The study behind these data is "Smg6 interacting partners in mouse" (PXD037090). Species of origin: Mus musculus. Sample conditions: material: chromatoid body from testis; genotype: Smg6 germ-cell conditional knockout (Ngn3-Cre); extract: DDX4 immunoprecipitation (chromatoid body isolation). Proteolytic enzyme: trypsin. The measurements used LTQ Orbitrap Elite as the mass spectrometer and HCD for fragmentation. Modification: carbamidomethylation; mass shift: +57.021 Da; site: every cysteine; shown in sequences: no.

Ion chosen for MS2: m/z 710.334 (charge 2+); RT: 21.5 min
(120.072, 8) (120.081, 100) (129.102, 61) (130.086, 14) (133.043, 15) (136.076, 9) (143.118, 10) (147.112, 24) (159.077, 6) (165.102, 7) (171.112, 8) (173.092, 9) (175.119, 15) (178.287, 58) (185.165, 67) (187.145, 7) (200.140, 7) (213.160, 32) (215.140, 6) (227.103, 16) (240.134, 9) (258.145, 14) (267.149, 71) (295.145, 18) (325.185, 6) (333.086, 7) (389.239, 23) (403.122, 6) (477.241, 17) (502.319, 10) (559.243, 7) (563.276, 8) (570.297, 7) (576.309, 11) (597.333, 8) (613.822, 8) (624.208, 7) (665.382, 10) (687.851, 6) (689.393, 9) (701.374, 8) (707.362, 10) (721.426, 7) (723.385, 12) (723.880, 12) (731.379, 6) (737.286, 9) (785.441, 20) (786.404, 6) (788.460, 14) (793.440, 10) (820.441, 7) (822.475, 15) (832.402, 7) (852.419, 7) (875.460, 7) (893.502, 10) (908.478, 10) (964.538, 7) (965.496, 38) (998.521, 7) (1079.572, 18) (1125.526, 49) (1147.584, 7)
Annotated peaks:
y1+ 147.112
y3+ 389.239
y4+ 502.319
y5+ 665.382
y6+ 793.440
y7+ 908.478
y8+ 965.496
y9+ 1125.526
y9++ 563.276
b2+ 295.145
y1-H2O+ 129.102
y1-NH3+ 130.086
y2-H2O+ 258.145
a2+ 267.149
int(CGD) 333.086
imm. F 120.081
imm. C(cam) 133.043
imm. Y 136.076
Peptide candidates: {"FFCGDQYILEK": 0.99}
Chemical formula: C66H94N14O19S
Bonds covered: 8 of 10
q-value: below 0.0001
Species: Mus musculus
Stretches of unproven order: L9-E10